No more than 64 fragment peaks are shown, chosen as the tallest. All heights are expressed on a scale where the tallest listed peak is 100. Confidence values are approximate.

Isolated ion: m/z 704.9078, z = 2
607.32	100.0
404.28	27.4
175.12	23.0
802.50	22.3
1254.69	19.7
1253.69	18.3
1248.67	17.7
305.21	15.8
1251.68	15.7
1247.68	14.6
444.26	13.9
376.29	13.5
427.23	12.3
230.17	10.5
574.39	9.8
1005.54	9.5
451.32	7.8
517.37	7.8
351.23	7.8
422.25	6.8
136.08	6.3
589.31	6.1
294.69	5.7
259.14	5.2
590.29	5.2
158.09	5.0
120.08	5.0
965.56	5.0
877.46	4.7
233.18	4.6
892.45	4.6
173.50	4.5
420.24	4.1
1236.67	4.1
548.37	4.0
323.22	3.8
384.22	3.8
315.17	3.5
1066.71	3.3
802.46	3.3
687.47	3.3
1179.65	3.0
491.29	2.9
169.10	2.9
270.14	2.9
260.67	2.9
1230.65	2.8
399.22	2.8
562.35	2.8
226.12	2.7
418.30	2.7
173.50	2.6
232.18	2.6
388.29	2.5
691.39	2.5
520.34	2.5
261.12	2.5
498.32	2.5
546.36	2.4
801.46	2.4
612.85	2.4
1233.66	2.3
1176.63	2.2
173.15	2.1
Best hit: [TMTpro]-VLGIDYPATR
Match probability: 99%
Modified residues: a TMTpro tag on the N-terminus; Elemental formula: C58[13C]7H106N14[15N]2O18; Precursor error: -2.6 ppm; Explained intensity: 58%; Cleavages seen: 7 of 9; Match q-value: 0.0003; Source protein: Inter alpha-trypsin inhibitor, heavy chain 4 (Itih4, F7EYF5); Protein positions: 902-911; Species: Rattus norvegicus
Peak annotations: 136.08: imm. Y, 158.09: y1-NH3, 169.10: int. PA, 175.12: y1, 259.14: y2-NH3, 261.12: int. YP, 270.14: int. PAT, 305.21: whole tag, 376.29: a1, 399.22: int. LGID, 404.28: b1, 427.23: y4-NH3, 444.26: y4, 517.37: b2, 574.39: b3, 589.31: y5-H2O, 590.29: y5-NH3, 607.32: y5, 687.47: b4, 802.50: b5, 892.45: y8, 965.56: b6, 1005.54: y9

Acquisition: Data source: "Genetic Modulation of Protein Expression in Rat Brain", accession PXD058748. The sample comes from Rattus norvegicus. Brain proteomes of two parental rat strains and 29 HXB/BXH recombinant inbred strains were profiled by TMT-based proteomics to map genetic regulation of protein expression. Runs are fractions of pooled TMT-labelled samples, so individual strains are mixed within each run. Recorded for this sample: material: whole brain. Proteins were digested with trypsin. Fragmentation: HCD; instrument: Orbitrap Fusion.